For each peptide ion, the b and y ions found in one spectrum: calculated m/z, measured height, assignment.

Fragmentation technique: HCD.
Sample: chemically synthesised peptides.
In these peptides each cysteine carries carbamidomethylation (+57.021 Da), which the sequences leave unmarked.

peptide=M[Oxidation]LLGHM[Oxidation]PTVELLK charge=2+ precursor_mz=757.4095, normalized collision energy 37
```
147.113, 1000 "y1"
260.197, 700 "y2"
261.127, 660 "b2"
358.167, 40 "b6^2+"
373.281, 320 "y3"
374.211, 480 "b3"
431.232, 60 "b4"
457.217, 140 "b8^2+"
502.324, 230 "y4"
506.751, 30 "b9^2+"
542.297, 90 "y9^2+"
568.291, 360 "b5"
570.808, 50 "y10^2+"
601.392, 110 "y5"
627.350, 50 "y11^2+"
683.892, 20 "y12^2+"
702.440, 50 "y6"
715.327, 250 "b6"
799.492, 750 "y7"
913.427, 60 "b8"
946.528, 90 "y8"
1012.495, 80 "b9"
1083.587, 30 "y9"
1140.608, 60 "y10"
1141.538, 170 "b10"
1253.692, 30 "y11"
1254.622, 40 "b11"
```

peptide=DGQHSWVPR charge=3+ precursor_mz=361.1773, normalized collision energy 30
```
136.589, 50 "y2^2+"
173.056, 30 "b2"
175.119, 370 "y1"
272.172, 1000 "y2"
371.240, 180 "y3"
391.209, 90 "y6^2+"
438.173, 30 "b4"
483.749, 20 "y8^2+"
525.205, 50 "b5"
557.319, 110 "y4"
644.352, 220 "y5"
711.284, 20 "b6"
781.410, 50 "y6"
```

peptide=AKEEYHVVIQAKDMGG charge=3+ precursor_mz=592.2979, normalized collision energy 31
```
133.061, 118 "y2"
200.139, 382 "b2"
264.101, 66 "y3"
329.182, 105 "b3"
379.677, 1000 "b6^2+"
410.205, 79 "y8^2+"
429.211, 710 "b7^2+"
458.225, 66 "b4"
478.745, 460 "b8^2+"
507.223, 250 "y5"
535.287, 132 "b9^2+"
577.803, 92 "y11^2+"
578.260, 553 "y6"
599.317, 105 "b10^2+"
621.288, 79 "b5"
659.335, 92 "y12^2+"
706.319, 395 "y7"
723.856, 53 "y13^2+"
756.396, 105 "b13^2+"
758.347, 631 "b6"
788.377, 645 "y14^2+"
819.403, 540 "y8"
857.415, 237 "b7"
918.471, 421 "y9"
956.484, 158 "b8"
1017.540, 105 "y10"
1069.568, 79 "b9"
```

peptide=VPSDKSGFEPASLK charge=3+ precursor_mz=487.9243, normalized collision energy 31
```
147.113, 256 "y1"
197.128, 116 "b2"
258.163, 209 "y5^2+"
260.197, 93 "y2"
347.229, 116 "y3"
418.266, 70 "y4"
515.319, 675 "y5"
532.293, 163 "y10^2+"
589.806, 140 "y11^2+"
633.322, 768 "y12^2+"
644.361, 116 "y6"
681.849, 1000 "y13^2+"
791.430, 47 "y7"
935.483, 256 "y9"
```

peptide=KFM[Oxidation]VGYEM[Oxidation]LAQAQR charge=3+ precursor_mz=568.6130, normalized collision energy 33
```
175.119, 160 "y1"
251.640, 20 "y4^2+"
276.171, 20 "b2"
287.159, 20 "y5^2+"
290.152, 20 "b5^2+"
303.178, 100 "y2"
343.701, 20 "y6^2+"
371.683, 10 "b6^2+"
374.215, 340 "y3"
417.219, 20 "y7^2+"
423.206, 100 "b3"
436.205, 50 "b7^2+"
502.273, 900 "y4"
509.722, 140 "b8^2+"
522.274, 140 "b4"
566.264, 10 "b9^2+"
573.310, 1000 "y5"
579.296, 130 "b5"
686.394, 460 "y6"
742.359, 240 "b6"
833.430, 60 "y7"
871.402, 290 "b7"
1018.437, 240 "b8"
1131.521, 30 "b9"
1202.558, 10 "b10"
```

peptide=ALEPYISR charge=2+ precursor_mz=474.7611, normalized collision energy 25
```
175.119, 20 "y1"
185.128, 660 "b2"
262.151, 200 "y2"
269.653, 50 "y4^2+"
314.171, 140 "b3"
318.179, 390 "y5^2+"
375.235, 70 "y3"
382.701, 20 "y6^2+"
538.298, 80 "y4"
635.351, 1000 "y5"
764.394, 280 "y6"
```

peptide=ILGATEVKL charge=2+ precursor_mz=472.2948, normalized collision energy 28
```
132.102, 20 "y1"
227.175, 250 "b2"
260.197, 130 "y2"
284.197, 40 "b3"
359.265, 70 "y3"
415.753, 30 "y8^2+"
488.308, 20 "y4"
589.356, 70 "y5"
660.393, 40 "y6"
717.414, 1000 "y7"
812.488, 10 "b8"
830.498, 310 "y8"
```

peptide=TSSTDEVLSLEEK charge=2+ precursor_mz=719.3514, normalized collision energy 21
```
147.113, 539 "y1"
189.087, 615 "b2"
276.119, 77 "b3"
276.155, 231 "y2"
377.167, 77 "b4"
405.198, 308 "y3"
492.194, 154 "b5"
518.282, 231 "y4"
621.236, 154 "b6"
625.312, 385 "y11^2+"
668.828, 77 "y12^2+"
718.398, 1000 "y6"
720.305, 308 "b7"
817.467, 461 "y7"
833.389, 231 "b8"
946.509, 385 "y8"
1061.536, 539 "y9"
1162.584, 385 "y10"
1249.616, 692 "y11"
```

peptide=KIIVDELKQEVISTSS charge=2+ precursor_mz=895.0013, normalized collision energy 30
```
193.082, 750 "y2"
242.186, 458 "b2"
294.130, 271 "y3"
355.270, 729 "b3"
381.162, 354 "y4"
454.339, 646 "b4"
494.246, 208 "y5"
534.327, 62 "b9^2+"
569.366, 437 "b5"
593.314, 62 "y6"
598.848, 479 "b10^2+"
648.382, 791 "b11^2+"
698.408, 458 "b6"
704.924, 542 "b12^2+"
748.440, 333 "b13^2+"
798.964, 167 "b14^2+"
811.492, 1000 "b7"
939.587, 375 "b8"
978.510, 229 "y9"
1067.646, 167 "b9"
1091.594, 104 "y10"
1196.688, 396 "b10"
1220.637, 104 "y11"
1295.757, 583 "b11"
1335.664, 167 "y12"
1408.841, 313 "b12"
1434.732, 104 "y13"
1547.816, 104 "y14"
```